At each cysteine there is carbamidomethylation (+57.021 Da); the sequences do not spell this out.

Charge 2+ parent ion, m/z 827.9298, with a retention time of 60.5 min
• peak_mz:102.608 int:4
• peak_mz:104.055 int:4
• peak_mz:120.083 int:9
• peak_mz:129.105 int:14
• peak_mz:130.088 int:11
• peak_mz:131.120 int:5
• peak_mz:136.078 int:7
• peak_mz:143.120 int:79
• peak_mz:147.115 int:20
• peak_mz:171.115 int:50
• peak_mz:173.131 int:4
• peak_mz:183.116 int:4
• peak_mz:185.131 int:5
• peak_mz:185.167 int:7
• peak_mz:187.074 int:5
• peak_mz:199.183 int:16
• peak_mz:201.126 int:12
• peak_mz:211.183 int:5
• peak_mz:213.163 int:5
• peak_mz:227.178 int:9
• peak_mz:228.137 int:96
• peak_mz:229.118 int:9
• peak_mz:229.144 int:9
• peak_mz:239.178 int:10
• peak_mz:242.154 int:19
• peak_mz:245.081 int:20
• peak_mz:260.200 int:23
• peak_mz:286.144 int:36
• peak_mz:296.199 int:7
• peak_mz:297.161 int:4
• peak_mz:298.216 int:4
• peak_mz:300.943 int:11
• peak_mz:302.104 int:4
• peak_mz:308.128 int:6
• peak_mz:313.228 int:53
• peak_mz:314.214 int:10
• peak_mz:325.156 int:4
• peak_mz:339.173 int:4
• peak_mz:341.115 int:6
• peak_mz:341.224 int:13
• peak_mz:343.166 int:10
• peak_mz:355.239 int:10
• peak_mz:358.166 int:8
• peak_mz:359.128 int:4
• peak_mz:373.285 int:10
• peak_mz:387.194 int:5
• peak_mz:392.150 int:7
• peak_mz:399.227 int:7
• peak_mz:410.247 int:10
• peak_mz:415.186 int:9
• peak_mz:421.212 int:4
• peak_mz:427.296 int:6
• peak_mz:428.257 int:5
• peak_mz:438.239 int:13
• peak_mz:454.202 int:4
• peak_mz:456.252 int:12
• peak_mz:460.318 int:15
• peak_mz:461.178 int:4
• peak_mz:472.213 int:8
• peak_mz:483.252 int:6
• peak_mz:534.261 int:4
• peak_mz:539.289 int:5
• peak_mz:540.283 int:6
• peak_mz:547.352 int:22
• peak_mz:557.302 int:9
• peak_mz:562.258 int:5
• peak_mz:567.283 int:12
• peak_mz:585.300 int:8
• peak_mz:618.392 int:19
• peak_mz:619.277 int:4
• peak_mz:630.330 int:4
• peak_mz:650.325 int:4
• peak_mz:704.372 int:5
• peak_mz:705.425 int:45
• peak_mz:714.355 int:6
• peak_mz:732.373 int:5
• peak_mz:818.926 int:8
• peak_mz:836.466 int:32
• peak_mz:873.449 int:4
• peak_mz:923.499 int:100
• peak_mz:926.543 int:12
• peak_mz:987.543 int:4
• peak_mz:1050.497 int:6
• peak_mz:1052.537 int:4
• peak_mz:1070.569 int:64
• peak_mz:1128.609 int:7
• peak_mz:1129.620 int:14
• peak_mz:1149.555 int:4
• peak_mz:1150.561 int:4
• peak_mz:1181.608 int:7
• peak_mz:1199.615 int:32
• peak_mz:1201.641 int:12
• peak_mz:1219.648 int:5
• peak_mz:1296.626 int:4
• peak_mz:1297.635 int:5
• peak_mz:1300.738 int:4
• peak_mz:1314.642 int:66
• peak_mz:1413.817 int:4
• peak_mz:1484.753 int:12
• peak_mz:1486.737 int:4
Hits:
- GLGLDEFSMSASSILK, probability 99%
Formula: C72H119N17O25S | Monoisotopic mass: 1653.8284 Da | Share of listed intensity explained: 76% | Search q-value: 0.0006 | Specificity: one end was not made by the enzyme | Stretches of unproven order: G1-L2
Peak annotations: Imm-M 104.055, Imm-F 120.083, y1-H2O 129.105, y1-NH3 130.088, a2 143.120, y1 147.115, b2 171.115, SI-CO internal 173.131, SI-H2O internal 183.116, IL-CO internal 199.183, SI internal 201.126, IL internal 227.178, b3 228.137, DE internal 245.081, y2 260.200, GLD internal 286.144, SIL-H2O internal 296.199, a4 313.228, SIL internal 314.214, b4 341.224, LDE internal 358.166, y3 373.285, DEF internal 392.150, LGLD internal 399.227, GLDE internal 415.186, a5 428.257, b5-H2O 438.239, b5 456.252, y4 460.318, y5 547.352, a6 557.302, b6-H2O 567.283, b6 585.300, y6 618.392, a7 704.372, y7 705.425, b7 732.373, prec-H2O++ 818.926, y8 836.466, y9 923.499, y10 1070.569, y11-H2O 1181.608, y11 1199.615, y12-H2O 1296.626, y12-H2O M+1 1297.635, y12 1314.642, y14 1484.753

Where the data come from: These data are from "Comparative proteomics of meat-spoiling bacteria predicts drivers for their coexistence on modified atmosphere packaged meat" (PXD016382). Recorded for this sample: material: bacterial cells; medium: meat simulation medium; time: exponential growth phase. Proteins were cut into peptides with trypsin. Instrument: Q Exactive HF-X, HCD.